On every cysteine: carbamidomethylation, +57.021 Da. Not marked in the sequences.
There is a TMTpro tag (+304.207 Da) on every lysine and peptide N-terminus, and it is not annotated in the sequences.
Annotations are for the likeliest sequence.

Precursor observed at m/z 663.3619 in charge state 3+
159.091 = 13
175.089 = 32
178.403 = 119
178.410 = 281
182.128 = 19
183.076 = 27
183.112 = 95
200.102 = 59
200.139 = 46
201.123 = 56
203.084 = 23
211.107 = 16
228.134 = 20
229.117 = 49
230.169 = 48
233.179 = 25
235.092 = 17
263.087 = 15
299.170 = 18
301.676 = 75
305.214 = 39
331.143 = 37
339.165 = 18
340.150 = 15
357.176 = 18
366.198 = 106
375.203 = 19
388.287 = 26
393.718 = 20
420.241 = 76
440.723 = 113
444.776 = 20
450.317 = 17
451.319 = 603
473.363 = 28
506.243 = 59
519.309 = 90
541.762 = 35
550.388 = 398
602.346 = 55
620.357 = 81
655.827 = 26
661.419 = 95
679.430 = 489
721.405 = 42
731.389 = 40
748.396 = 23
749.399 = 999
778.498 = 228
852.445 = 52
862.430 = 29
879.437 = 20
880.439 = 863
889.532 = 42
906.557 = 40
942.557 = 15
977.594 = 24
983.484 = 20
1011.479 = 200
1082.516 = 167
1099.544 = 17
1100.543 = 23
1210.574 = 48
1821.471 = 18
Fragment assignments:
451.319	y1
550.388	y2
679.430	y3
778.498	y4
906.557	y5
977.594	y6
420.241	b1
519.309	b2
620.357	b3
749.399	b4
880.439	b5
1011.479	b6
1082.516	b7
1210.574	b8
661.419	y3-H2O
889.532	y5-NH3
444.776	y5-H2O++
602.346	b3-H2O
731.389	b4-H2O
862.430	b5-H2O
721.405	a4
852.445	a5
983.484	a6
175.089	internal MA-CO
183.112	internal VT-H2O
200.102	internal AQ
200.139	internal QV-CO
201.123	internal VT
203.084	internal MA
211.107	internal VE-H2O
228.134	internal QV
229.117	internal VE
235.092	internal MM-CO
263.087	internal MM
299.170	internal AQV
331.143	internal MAQ
339.165	internal QVE-H2O
357.176	internal QVE
305.214	tag ion
Best candidate: DVTEMMAQVEVK (0.99)
PTMs: only the fixed ones; Monoisotopic mass: 1987.0615 Da; Precursor error: +1.2 ppm; Cleavages seen: 11 of 11; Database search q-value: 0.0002; Measured neutral mass: 1987.064 Da

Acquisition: The sample originates from Homo sapiens. Cleavage enzyme: trypsin. Fragmentation: HCD; instrument: Orbitrap Fusion Lumos.